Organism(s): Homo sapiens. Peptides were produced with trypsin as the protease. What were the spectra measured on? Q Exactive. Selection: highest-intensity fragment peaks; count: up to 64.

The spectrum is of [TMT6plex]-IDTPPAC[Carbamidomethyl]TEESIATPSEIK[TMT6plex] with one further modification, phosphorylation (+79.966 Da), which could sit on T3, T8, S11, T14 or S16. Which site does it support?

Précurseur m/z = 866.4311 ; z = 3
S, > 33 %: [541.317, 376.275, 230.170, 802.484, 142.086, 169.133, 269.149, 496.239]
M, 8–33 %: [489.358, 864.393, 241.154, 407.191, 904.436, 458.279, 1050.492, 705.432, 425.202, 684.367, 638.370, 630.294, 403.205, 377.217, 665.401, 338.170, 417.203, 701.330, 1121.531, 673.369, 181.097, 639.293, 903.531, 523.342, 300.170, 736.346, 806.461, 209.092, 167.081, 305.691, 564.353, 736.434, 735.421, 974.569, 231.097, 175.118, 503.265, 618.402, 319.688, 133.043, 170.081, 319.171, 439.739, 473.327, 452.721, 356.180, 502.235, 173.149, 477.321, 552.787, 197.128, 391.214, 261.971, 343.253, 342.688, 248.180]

With the modification at T3, the peptide reads [TMT6plex]-IDT[Phospho]PPAC[Carbamidomethyl]TEESIATPSEIK[TMT6plex]. T3 fits b3+ at 639.293, b4+ at 736.346 and b6+ at 904.436; the alternative, T8, fails to. With the modification on T3 there is a fit to b3+ at 639.293, b4+ at 736.346 and b6+ at 904.436; with it on S11 there is not. Fits T3, not T14: b3+ at 639.293, y6+ at 903.531 and b6+ at 904.436.

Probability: 0.99
Fragment annotation: 133.043 -> Imm-C(cam), 230.170 -> tag ion, 343.253 -> b1+, 376.275 -> y1+, 458.279 -> b2+, 489.358 -> y2+, 541.317 -> b3-H3PO4+, 618.402 -> y3+, 638.370 -> b4-H3PO4+, 639.293 -> b3+, 705.432 -> y4+, 735.421 -> b5-H3PO4+, 736.346 -> b4+, 802.484 -> y5+, 806.461 -> b6-H3PO4+, 903.531 -> y6+, 904.436 -> b6+, 974.569 -> y7+